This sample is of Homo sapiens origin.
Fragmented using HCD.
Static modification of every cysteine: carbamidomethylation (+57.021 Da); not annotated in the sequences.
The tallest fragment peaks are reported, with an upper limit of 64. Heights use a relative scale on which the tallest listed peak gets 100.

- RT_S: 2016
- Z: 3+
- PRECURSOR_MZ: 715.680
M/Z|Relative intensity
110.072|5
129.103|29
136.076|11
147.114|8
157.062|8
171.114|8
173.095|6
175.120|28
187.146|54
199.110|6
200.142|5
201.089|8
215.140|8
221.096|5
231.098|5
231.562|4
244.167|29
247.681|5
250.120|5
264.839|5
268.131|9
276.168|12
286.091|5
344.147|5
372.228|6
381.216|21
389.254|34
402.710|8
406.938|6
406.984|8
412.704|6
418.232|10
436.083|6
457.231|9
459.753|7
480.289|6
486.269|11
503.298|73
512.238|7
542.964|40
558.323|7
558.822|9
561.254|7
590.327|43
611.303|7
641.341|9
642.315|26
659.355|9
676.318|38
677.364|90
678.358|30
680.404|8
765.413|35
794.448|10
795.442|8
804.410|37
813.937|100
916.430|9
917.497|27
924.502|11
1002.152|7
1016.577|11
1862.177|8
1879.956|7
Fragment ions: y1 +K = 147.114, y2 +P = 244.167, y4 +SS = 418.232, y6 +EE = 676.318, y7 +K = 804.410, y7^2 = 402.710, y8 +I = 917.497, y9 +V = 1016.577, y10^2 +V = 558.323, y14^2 = 765.413, y15^2 +P = 813.937, y1-H2O = 129.103, int PPSTE = 512.238, int PPSTEV = 611.303, y10^2 iso1 = 558.822
Top hit: CDKN[Deamidated]PPSTEVVIKEESSPK (confidence 0.65); else CDKNPPSTEVVIKEESSPK picked at isotope +1 (confidence 0.25)
The 1 Da shift has two readings: isotope or deamidation.
Protein's organism: Homo sapiens; Neutral mass: 2144.018 Da